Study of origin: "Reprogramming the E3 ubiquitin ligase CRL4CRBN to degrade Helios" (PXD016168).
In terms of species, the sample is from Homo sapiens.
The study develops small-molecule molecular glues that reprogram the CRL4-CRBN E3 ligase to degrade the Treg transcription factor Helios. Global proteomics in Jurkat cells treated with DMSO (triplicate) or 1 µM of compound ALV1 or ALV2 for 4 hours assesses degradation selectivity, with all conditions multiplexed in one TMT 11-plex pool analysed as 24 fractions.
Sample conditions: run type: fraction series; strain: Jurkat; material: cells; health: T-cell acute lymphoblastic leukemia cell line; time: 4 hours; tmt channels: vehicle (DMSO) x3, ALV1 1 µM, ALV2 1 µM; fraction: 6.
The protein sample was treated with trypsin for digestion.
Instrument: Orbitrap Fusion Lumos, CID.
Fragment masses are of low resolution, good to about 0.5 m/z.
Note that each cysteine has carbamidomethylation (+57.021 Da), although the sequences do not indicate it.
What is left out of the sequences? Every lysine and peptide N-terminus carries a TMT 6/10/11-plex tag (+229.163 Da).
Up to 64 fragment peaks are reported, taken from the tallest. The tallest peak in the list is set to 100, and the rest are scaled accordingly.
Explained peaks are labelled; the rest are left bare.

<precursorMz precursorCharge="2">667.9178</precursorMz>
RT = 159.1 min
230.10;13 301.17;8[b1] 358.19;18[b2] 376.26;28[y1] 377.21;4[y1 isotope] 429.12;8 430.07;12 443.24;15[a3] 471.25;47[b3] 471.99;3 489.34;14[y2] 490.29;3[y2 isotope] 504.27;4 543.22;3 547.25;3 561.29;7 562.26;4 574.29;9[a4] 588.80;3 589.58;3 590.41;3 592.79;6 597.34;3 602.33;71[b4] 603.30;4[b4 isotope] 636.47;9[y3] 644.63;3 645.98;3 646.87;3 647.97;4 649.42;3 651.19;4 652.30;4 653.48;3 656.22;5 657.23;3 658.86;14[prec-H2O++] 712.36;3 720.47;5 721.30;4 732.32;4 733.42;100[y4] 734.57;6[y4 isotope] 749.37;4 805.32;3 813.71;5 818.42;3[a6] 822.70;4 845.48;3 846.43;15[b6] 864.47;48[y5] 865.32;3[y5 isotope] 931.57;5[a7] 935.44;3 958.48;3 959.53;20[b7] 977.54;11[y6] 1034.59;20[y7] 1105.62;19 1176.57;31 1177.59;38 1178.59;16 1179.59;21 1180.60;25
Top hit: AGIMPFLK 99%
Mods: only the fixed ones | Molecular formula: C58[13C]8H109N11[15N]2O13S | Monoisotopic mass: 1333.8198 Da | Mass error: +1.0 ppm | Cleavages seen: 7 of 7 | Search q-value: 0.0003 | Species: Homo sapiens | Residues whose order the peaks leave open: none